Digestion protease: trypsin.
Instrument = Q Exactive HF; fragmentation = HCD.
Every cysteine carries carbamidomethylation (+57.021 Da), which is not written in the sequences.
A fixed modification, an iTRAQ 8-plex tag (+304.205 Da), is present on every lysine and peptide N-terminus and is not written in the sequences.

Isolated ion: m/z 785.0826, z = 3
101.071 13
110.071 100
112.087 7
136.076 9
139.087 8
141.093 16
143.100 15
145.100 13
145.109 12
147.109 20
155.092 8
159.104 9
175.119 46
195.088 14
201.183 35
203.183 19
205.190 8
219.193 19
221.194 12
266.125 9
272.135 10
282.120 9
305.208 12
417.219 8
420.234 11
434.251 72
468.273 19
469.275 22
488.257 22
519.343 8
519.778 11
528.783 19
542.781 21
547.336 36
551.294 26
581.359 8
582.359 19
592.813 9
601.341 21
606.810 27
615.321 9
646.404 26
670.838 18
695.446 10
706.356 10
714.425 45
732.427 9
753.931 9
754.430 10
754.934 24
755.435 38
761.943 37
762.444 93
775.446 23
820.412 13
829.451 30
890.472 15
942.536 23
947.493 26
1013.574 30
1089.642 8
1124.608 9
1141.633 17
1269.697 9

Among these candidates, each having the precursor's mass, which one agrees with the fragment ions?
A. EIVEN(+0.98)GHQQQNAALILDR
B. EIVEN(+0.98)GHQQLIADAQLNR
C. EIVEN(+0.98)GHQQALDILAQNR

C. Per candidate, the matched b and y ions number 13 for A, 14 for B and 21 for C.

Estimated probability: 99%
Peak annotations: 101.07 is Q immonium; 110.07 is H immonium; 112.09 is R-NH3 immonium; 175.12 is y1; 195.09 is internal-GH; 266.13 is internal-HQ; 272.14 is y2-NH3; 417.22 is y3; 434.25 is b1; 488.26 is y4; 519.34 is a2; 542.78 is b7(2+); 547.34 is b2; 601.34 is y5; 606.81 is b8(2+); 646.40 is b3; 670.84 is b9(2+); 706.36 is b10(2+); 714.43 is y6; 775.45 is b4; 820.41 is b12(2+); 829.45 is y7; 890.47 is b5; 942.54 is y8; 947.49 is b6; 1013.57 is y9; 1124.61 is y10-NH3; 1141.63 is y10; 1269.70 is y11